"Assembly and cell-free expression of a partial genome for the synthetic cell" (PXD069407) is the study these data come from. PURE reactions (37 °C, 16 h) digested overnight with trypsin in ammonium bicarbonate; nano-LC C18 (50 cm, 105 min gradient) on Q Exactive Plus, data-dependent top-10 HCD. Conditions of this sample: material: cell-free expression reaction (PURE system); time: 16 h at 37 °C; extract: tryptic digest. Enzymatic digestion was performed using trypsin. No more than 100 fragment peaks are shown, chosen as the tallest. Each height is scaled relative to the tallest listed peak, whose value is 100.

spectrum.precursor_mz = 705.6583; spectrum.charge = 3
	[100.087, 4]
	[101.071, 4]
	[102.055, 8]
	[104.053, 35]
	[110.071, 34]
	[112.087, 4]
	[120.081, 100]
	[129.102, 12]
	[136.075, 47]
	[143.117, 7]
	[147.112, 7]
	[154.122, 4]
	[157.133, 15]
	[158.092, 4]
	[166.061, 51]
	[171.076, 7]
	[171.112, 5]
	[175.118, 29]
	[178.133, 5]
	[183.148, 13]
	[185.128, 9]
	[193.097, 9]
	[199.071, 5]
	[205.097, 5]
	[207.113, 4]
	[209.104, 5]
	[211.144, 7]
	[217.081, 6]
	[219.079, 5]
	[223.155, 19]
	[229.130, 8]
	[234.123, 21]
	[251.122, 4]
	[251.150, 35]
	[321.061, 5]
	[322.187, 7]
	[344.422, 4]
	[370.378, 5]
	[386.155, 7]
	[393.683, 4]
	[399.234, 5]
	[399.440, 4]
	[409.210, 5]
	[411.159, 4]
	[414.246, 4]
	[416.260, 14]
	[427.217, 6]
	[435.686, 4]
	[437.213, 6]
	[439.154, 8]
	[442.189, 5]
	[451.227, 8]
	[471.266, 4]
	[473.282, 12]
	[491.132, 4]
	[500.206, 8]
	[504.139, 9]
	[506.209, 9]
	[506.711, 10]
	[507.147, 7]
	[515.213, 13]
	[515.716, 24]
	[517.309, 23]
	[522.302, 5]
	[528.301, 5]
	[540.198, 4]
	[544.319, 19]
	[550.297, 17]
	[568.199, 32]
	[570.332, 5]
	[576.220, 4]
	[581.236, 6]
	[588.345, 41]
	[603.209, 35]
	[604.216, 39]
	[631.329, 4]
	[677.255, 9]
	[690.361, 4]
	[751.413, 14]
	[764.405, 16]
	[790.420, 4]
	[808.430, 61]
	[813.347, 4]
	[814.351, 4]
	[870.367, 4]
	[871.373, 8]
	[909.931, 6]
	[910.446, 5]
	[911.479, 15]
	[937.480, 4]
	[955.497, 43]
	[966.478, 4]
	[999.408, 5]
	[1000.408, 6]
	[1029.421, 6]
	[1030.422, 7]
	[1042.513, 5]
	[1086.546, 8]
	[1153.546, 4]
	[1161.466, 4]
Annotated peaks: y1 = 175.118; y3 = 416.260; y4 = 517.309; y5 = 588.345; y6 = 751.413; y7 = 808.430; y8 = 955.497; y9 = 1086.546; b2 = 251.150; b3 = 322.187; b4 = 504.139; b5 = 603.209; b7 = 813.347; b9 = 1029.421; b9^2+ = 515.213; y1-NH3 = 158.092; y3-NH3 = 399.234; y5-H2O = 570.332; y7-H2O = 790.420; y8-H2O = 937.480; b9-H2O^2+ = 506.209; a2 = 223.155; PL-CO internal = 183.148; SE-H2O internal = 199.071; FG internal = 205.097; HA internal = 209.104; PL internal = 211.144; SE internal = 217.081; PLSE internal = 427.217; imm. Q = 101.071; imm. E = 102.055; imm. M = 104.053; imm. H = 110.071; imm. R-NH3 = 112.087; imm. F = 120.081; imm. Y = 136.075; b9-H2O^2+ 13C = 506.711; b7 13C = 814.351; b9 13C = 1030.422
Candidate sequences:
1) IHAEVPLSEMFGYATQLR, carrying an iron(III) ion in place of three protons (+52.911 Da) at an undetermined site	high
Neutral mass: 2113.953 Da